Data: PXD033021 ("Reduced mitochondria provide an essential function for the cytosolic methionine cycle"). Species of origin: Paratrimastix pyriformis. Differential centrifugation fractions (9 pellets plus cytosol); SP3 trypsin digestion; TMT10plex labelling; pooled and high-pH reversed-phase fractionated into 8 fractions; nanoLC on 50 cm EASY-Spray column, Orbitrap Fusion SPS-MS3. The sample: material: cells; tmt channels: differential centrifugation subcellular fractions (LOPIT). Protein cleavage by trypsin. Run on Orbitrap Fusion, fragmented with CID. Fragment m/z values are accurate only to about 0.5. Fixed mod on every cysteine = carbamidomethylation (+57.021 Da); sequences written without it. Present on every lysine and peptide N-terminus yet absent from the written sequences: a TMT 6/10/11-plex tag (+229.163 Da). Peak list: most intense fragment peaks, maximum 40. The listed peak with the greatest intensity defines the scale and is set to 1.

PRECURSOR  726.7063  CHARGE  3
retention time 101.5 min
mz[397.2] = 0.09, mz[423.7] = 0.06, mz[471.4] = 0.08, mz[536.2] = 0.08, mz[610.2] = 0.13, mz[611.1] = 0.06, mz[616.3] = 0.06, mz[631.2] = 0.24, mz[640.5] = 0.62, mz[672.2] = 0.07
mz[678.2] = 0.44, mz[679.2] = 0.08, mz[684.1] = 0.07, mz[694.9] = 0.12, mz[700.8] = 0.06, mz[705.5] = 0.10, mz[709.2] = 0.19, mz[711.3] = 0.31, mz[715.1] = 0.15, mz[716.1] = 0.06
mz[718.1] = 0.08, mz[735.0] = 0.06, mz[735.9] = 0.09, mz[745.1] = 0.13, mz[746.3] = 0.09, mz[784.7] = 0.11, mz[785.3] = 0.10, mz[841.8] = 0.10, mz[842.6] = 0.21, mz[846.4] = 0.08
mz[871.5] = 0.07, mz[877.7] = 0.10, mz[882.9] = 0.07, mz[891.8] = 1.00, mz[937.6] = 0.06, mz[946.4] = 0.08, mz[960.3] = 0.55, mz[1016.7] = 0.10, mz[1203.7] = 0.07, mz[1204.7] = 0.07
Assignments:
397.2 y3
709.2 y6
846.4 y7
423.7 y7(2+)
616.3 b4
745.1 b5
1203.7 b9
784.7 b12(2+)
841.8 b13(2+)
891.8 b14(2+)
960.3 b15(2+)
640.5 b15(3+)
1016.7 b16(2+)
678.2 b16(3+)
610.2 y5 or y10(2+)
Peptide: AFPAELTEDEHVNVHLQ - 0.99
Mods: only the fixed ones
Chemical formula: C94[13C]4H149N24[15N]O31
Mass error: +0.7 ppm
Explained intensity: 59%
Bonds covered: 10 of 16
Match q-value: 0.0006
Protein match: 26S proteasome non-ATPase regulatory subunit 11 (PAPYR_1388, A0ABQ8UUI3)
Position in protein: 272-288
Organism: Paratrimastix pyriformis
Precursor neutral mass: 2177.097 Da
Order not fixed by the main ion series: A1-A4, L6-D9